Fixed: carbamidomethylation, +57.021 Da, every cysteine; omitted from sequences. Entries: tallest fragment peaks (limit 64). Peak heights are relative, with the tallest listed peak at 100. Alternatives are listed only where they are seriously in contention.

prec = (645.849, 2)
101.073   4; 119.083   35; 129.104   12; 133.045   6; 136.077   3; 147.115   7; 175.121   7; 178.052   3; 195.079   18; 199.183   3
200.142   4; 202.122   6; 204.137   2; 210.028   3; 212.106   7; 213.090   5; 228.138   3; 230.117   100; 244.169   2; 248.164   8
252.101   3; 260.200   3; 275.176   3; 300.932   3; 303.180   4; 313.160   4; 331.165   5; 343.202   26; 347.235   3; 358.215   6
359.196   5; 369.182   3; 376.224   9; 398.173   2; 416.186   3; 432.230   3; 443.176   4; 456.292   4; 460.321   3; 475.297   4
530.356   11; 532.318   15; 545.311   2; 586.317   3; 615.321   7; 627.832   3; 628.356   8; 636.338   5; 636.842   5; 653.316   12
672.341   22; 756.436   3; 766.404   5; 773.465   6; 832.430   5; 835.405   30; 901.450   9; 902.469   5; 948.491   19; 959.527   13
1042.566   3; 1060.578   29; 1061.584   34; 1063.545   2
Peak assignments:
y1 +K	147.115
y2 +G	204.137
y3 +A	275.176
y6 +PNE	615.321
y7 +G	672.341
y8 +Y	835.405
y9 +I	948.491
y10 +I	1061.584
b2 +TQ	230.117
b3 +I	343.202
b4 +I	456.292
y1-H2O	129.104
y11-H2O++	586.317
b2-H2O	212.106
b2-NH3	213.090
a2	202.122
prec-H2O++	636.842
internal GPNE	398.173
Imm-Q	101.073
Imm-Y	136.077
First choice: TQIIYGPNEAGK 0.99
Mods: none
Monoisotopic mass: 1289.6616 Da
Matched intensity: 51%
Bond coverage: 8 of 11
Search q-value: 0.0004
Order taken from the database: T1-Q2, P7-E9

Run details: The peptides result from digestion with trypsin. Setup: Q Exactive HF-X, HCD.